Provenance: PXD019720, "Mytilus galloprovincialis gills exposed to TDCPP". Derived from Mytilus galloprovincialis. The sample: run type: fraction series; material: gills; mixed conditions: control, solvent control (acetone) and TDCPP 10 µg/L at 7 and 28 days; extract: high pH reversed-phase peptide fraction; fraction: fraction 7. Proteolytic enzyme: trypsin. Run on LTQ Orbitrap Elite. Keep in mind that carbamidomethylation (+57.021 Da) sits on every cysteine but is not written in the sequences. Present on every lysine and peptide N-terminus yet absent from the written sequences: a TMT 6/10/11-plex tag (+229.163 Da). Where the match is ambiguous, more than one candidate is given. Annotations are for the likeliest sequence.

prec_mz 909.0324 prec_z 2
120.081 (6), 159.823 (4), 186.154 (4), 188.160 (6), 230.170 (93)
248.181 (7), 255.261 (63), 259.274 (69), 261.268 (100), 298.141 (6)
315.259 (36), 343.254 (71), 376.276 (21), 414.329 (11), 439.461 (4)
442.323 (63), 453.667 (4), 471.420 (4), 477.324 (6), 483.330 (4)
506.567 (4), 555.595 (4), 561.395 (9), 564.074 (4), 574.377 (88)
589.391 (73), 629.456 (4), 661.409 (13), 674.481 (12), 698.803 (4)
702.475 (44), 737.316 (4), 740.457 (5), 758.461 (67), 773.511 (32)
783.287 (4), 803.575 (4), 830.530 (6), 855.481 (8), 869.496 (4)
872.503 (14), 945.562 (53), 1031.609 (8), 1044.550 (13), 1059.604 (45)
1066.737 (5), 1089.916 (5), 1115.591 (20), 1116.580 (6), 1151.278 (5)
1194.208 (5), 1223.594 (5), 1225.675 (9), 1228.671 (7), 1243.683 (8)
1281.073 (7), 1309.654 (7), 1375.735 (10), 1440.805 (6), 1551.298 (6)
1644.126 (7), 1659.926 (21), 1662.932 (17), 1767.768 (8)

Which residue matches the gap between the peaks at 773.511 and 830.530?
Between the peaks lies a gap of 57.019, matching glycine (G), for which the residue mass is 57.021.

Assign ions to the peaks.
376.276 = y1, 477.324 = y2, 574.377 = y3, 661.409 = y4, 758.461 = y5, 872.503 = y6, 1044.550 = y8, 1115.591 = y9, 1228.671 = y10, 1375.735 = y11, 343.254 = b1, 442.323 = b2, 589.391 = b3, 702.475 = b4, 773.511 = b5, 830.530 = b6, 945.562 = b7, 1059.604 = b8, 1243.683 = b10, 740.457 = y5-H2O, 855.481 = y6-NH3, 1225.675 = b10-H2O, 315.259 = a1, 414.329 = a2, 561.395 = a3, 674.481 = a4, 1031.609 = a8, 120.081 = immonium F, 230.170 = intact tag

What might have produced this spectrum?
1. LVFLAGDNPSPTK (firm)

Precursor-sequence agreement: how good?
Calculated m/z: 909.0323; error: +0.1 ppm.

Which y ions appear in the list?
y1, y2, y3, y4, y5, y6, y8, y9, y10 and y11.

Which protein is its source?
protein-glutamine gamma-glutamyltransferase (MGAL_10B019005, A0A8B6HHP6), residues 129 to 141.

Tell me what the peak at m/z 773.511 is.
mz=773.511; ion=b5; description=the first 5 residues (LVFLA), charge 1+